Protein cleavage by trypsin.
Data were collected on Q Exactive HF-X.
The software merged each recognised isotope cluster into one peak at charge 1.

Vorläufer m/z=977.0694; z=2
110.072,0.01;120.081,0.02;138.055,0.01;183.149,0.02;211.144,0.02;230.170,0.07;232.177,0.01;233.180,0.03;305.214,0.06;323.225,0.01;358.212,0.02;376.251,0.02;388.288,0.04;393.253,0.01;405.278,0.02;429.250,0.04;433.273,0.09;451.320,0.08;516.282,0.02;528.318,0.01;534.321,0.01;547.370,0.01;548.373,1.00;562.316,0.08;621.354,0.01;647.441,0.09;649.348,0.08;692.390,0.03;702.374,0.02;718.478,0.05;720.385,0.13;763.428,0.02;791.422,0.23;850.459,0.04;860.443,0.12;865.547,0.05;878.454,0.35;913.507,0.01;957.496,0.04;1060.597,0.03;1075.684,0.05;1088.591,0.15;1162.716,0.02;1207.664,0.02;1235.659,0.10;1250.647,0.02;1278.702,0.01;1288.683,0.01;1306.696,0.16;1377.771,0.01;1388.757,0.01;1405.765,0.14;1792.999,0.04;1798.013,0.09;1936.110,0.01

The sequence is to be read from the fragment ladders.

The precursor m/z of 977.0694 at charge 2+ translates to a neutral mass of 1952.124 Da.

y ions: C-terminus first, starting mass water plus a proton (19.018):
y1 451.320: +432.302 = K(+304.21)
y2 548.373: +97.053 = P
y3 647.441: +99.068 = V
y4 718.478: +71.037 = A
y5 865.547: +147.069 = F
y7 1075.684: +210.137 = a gap that may be L/I + P (this step gives no order)
y8 1162.716: +87.032 = S
Step from the last y ion to MH+: 790.42 = a gap, left open

b series, N-terminal residue first, counted from a proton (1.007):
b1 433.273: +432.266 = Q with the terminal +304.21
b2 562.316: +129.043 = E
b3 649.348: +87.032 = S
b4 720.385: +71.037 = A
b5 791.422: +71.037 = A
b6 878.454: +87.032 = S
b8 1088.591: +210.137 = a gap that may be L/I + P (this step gives no order)
b9 1235.659: +147.068 = F
b10 1306.696: +71.037 = A
b11 1405.765: +99.069 = V
Gap between the last b ion and the whole peptide (MH+, less water): 529.36 = a gap that may be K(+304.21) + P (this step gives no order)

Together the steps give [TMTpro]-QESAAS(210.137 Da)FAVPK[TMTpro], with each open stretch written as its mass.

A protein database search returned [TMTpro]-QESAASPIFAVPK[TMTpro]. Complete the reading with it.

PI weighs 210.137, for the gap of 210.137.
Whole peptide: calculated 1952.123 Da, measured 1952.124.

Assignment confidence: secure
Assigned peaks:
* 548.37 = y2
* 878.45 = b6
* 791.42 = b5
* 1306.70 = b10
* 1088.59 = b8
* 1405.77 = b11
* 720.39 = b4
* 860.44 = b6-H2O
* 1235.66 = b9
* 647.44 = y3
* 433.27 = b1
* 562.32 = b2
* 649.35 = b3
* 451.32 = y1
* 305.21 = whole tag
* 1075.68 = y7
* 865.55 = y5
* 718.48 = y4
* 957.50 = b7-H2O
* 429.25 = internal PIFA
* 850.46 = a6
* 692.39 = a4
* 1060.60 = a8
* 120.08 = imm F
* 358.21 = internal PIF
* 211.14 = internal PI
* 183.15 = internal PI-CO
* 1207.66 = a9
* 763.43 = a5
* 702.37 = b4-H2O
* 1162.72 = y8
* 405.28 = a1
* 1377.77 = a11
* 534.32 = a2
* 528.32 = internal PIFAV
* 1288.68 = b10-H2O
* 1278.70 = a10
* 621.35 = a3